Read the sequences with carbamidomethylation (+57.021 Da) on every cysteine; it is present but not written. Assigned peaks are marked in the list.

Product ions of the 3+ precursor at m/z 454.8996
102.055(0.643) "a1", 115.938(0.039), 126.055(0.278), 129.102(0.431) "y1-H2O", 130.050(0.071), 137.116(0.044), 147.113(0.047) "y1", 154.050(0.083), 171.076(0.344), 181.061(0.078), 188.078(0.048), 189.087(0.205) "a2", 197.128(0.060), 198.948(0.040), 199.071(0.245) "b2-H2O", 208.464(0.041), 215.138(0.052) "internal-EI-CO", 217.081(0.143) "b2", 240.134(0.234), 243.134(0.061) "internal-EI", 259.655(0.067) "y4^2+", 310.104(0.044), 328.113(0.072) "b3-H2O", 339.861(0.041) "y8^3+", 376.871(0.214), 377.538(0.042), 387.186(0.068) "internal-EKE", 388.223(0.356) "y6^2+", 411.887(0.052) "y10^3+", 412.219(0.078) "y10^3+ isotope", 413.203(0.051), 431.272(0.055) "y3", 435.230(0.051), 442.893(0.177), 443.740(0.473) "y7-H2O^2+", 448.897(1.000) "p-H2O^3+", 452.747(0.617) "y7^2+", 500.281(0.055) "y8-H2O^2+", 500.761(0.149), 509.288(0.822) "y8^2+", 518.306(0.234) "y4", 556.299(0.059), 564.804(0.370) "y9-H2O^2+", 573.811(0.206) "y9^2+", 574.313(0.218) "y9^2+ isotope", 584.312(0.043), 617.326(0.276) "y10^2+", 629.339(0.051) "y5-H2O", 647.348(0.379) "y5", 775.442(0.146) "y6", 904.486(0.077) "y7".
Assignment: ESEIEKESQRK
Match probability: 0.99
Mods: none
Mass error: -1.2 ppm
Cleavages seen: 9 of 10
Species: Homo sapiens
Measured neutral mass: 1361.677 Da
Stretches of unproven order: Q9-R10

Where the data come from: Organism: Homo sapiens. Recorded for this sample: extract: whole proteome; method: triplex SILAC (light/medium/heavy), basic reversed-phase fractionation, Q Exactive; silac mix: light DMSO, medium lenalidomide 1 uM, heavy lenalidomide 10 uM; fraction: 01. Peptides were produced with trypsin as the protease. Fragmented using HCD.